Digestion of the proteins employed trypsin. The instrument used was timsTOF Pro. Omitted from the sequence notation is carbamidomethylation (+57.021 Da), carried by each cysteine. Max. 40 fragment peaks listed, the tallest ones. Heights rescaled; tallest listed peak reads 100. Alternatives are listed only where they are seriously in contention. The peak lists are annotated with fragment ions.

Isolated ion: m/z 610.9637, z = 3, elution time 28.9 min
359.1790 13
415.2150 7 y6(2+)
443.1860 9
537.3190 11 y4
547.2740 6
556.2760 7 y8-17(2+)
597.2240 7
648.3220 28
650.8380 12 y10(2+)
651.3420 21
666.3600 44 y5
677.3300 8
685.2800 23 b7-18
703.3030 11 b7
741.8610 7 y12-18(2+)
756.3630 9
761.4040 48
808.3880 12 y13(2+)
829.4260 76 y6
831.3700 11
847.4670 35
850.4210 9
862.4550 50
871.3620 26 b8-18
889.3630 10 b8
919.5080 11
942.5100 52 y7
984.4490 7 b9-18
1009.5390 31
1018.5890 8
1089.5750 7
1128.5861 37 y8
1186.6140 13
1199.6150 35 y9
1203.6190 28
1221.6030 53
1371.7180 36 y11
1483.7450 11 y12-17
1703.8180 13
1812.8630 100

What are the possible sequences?
- QSDEATAWLYEAYKR: almost certain